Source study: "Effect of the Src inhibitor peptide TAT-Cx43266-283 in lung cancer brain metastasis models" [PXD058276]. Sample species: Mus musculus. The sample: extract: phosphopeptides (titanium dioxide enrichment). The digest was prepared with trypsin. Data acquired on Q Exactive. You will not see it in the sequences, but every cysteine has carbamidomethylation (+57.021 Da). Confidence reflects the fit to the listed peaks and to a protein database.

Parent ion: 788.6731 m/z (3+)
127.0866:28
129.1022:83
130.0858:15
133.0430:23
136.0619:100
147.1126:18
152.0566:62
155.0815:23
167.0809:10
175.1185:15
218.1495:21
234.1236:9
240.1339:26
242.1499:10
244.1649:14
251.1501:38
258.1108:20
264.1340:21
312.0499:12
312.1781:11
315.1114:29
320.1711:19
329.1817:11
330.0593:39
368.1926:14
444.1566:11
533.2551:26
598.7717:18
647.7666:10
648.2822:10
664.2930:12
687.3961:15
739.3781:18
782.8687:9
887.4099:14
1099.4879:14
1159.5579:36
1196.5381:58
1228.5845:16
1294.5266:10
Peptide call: GPCEGAIQEKPPDGS(ph)LDGEEAK [90%]
Theoretical neutral mass: 2362.9988 Da; Mass error: -0.6 ppm; Matched intensity: 45%; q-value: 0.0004; From protein: Chloride intracellular channel protein 6 (Clic6, Q8BHB9); Neutral mass: 2362.997 Da
Explained peaks: 127.0866: a2; 129.1022: y1-H2O; 130.0858: y1-NH3; 133.0430: C(cam) immonium; 147.1126: y1; 155.0815: b2; 218.1495: y2; 242.1499: internal-GAI; 315.1114: b3; 329.1817: y3-H2O; 444.1566: b4; 533.2551: y5; 598.7717: y12-H3PO4²⁺; 647.7666: y12²⁺; 648.2822: y6; 887.4099: y9-H3PO4; 1099.4879: y11-H3PO4; 1196.5381: y12-H3PO4; 1294.5266: y12